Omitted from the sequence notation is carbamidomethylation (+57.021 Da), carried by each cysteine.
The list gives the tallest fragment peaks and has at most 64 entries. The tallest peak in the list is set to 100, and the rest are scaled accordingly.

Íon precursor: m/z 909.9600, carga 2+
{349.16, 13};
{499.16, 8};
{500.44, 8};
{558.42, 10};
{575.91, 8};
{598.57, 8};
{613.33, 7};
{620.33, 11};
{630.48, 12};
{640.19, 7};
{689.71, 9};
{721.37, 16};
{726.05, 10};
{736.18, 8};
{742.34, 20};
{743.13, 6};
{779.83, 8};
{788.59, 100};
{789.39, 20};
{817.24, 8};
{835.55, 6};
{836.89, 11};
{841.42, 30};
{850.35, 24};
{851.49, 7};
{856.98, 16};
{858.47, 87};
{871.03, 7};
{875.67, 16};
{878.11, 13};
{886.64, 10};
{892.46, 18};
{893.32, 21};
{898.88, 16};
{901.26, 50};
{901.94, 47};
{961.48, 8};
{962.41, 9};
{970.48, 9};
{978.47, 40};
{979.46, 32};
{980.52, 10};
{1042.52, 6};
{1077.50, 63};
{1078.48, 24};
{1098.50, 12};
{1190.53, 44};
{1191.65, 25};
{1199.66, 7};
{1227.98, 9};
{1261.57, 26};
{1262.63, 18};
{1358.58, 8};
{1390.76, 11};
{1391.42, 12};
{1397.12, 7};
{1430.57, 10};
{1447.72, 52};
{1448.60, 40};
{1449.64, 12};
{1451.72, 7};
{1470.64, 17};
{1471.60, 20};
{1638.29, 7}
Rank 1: NEKGEALVQETSAISDK (secure, 99%)
Mods: none
Chemical formula: C75H127N21O31
Theoretical neutral mass: 1817.9007 Da
Mass error: +2.6 ppm
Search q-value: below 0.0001
Observed mass: 1817.905 Da
Stretches of unproven order: N1-E2, S12-I14, S15-D16
Annotated peaks: 349.16 y3 +SDK; 620.33 y6 +SAI; 721.37 y7 +T; 850.35 y8 +E; 978.47 y9 +Q; 1077.50 y10 +V; 1190.53 y11 +L; 1261.57 y12 +A; 1390.76 y13 +E; 1447.72 y14 +G; 788.59 y15^2+ +K; 558.42 b5; 742.34 b7 +AL; 841.42 b8 +V; 1098.50 b10 +QE; 1199.66 b11 +T; 1470.64 b14 +SAI; 836.89 b16^2+ +SD; 961.48 y9-NH3; 1430.57 y14-NH3; 901.26 precursor-H2O^2+; 901.94 precursor-NH3^2+; 851.49 y8 13C; 979.46 y9 13C; 1078.48 y10 13C; 1191.65 y11 13C; 1262.63 y12 13C; 1448.60 y14 13C

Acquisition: The sample derives from Eubacterium limosum. Sample conditions: strain: ATCC 8486; genome: CP019962.1; material: cells; treatment: gamma-butyrobetaine as growth substrate; dose: 50 mM; medium: defined anaerobic low salt medium. Digestion protease: trypsin. For these measurements the instrument was Orbitrap Fusion. MS2 resolution: low (0.5 m/z tolerance).